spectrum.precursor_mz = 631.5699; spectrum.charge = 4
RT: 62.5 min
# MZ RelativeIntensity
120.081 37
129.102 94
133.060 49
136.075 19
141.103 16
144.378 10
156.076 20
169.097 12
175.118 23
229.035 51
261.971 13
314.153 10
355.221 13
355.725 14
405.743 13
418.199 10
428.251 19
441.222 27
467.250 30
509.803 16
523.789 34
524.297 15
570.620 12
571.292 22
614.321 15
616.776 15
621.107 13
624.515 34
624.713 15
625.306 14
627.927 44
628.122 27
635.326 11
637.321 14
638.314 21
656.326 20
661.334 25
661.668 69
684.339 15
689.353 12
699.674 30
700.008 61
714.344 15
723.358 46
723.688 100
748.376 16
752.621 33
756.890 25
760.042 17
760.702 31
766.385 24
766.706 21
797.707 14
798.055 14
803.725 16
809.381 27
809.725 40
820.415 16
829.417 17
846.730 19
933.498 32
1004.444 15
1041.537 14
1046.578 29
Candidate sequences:
1. KLRC(+57.02)VFELPAENDKPHDVEIN - about even
Annotation:
- y1, 133.060
- F immonium, 120.081
- b8²⁺, 523.789
- b7, 933.498
- b7²⁺, 467.250
- b8, 1046.578
- b19³⁺, 760.042

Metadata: The sample under study is from Homo sapiens. The protease used was Lys-N. The mass spectrometer used was Orbitrap Eclipse, with HCD as the fragmentation method.